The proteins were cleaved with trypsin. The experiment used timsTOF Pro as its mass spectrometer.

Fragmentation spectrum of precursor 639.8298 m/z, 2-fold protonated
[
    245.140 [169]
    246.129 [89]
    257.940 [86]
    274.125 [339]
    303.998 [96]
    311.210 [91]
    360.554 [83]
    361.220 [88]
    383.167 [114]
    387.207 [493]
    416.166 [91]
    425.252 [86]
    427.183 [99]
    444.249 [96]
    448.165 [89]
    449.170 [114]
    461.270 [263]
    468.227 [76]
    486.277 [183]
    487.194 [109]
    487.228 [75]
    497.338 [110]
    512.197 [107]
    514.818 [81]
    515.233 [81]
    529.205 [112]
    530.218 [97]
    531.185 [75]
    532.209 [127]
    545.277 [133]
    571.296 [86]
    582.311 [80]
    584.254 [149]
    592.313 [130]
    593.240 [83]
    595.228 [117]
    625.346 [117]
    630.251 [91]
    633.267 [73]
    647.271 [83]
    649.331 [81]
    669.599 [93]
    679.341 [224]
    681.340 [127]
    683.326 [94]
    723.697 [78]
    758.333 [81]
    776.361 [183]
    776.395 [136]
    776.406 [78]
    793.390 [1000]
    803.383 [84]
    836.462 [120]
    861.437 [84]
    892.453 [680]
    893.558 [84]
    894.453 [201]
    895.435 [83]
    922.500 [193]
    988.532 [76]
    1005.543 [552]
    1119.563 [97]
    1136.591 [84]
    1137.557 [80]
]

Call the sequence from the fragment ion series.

Given a precursor m/z of 639.8298 and a charge of 2+, the neutral mass equals 1277.645 Da.

y series, C-terminal end first, starting from the mass of water plus a proton (19.018):
y(n) 461.270: +442.252 = an unresolved gap
y(n) 592.313: +131.043 = M
y(n) 679.341: +87.028 = S
y(n) 793.390: +114.049 = N
y(n) 892.453: +99.063 = V
y(n) 1005.543: +113.090 = L/I
y(n) 1136.591: +131.048 = M
Final y -> MH+: 142.06 = tentatively A + A

Starting from a proton (1.007), the b series reads from the N-terminus:
b2 274.125: +273.118 = possibly C(+57.02) + L/I, or S + W
b3 387.207: +113.082 = L/I
b4 486.277: +99.070 = V

So far the sequence reads (142.06 Da)MLVNSM(442.252 Da), with masses in place of the unread parts. Any L could be I.

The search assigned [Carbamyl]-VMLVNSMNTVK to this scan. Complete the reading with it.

[Carbamyl]-V weighs 142.074, for the gap of 142.06.
NTVK weighs 442.254, for the gap of 442.252.
Total: 1277.647 Da calculated, 1277.645 Da from the precursor.

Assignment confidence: strong, 90%
Assigned peaks:
mz,ion
793.390,y7+
892.453,y8+
1005.543,y9+
387.207,b3+
274.125,b2+
461.270,y4+
679.341,y6+
486.277,b4+
776.361,y7-NH3+
592.313,y5+
1119.563,y10-NH3+
444.249,y4-NH3+
246.129,a2+
1136.591,y10+
582.311,b5-H2O+
988.532,y9-NH3+